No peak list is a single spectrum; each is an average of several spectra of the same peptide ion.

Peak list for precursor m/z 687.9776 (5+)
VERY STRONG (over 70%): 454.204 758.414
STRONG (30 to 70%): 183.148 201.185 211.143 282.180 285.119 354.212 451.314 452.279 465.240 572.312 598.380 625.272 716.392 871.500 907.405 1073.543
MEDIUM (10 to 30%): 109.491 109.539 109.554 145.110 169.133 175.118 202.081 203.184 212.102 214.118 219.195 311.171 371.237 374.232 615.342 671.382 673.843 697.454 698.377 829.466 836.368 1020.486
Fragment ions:
451.314 y1
598.380 y2
697.454 y3
465.240 b1
625.272 b2
836.368 b4
907.405 b5
1020.486 b6
282.180 int PIA
311.171 int NPV
Interpretation: [+304.2054]-C[+57.0215]C[+57.0215]PNAIVNLISNPVNSTVPIAAEVFK[+304.2054] (prob. 0.90)
Explained intensity: 29%; Backbone bonds with an ion: 8 of 25; Taxon: Arabidopsis thaliana; Order taken from the database: P3-N4, V7-E23

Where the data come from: The biological source of the sample is Arabidopsis thaliana. Peptides were fragmented with HCD.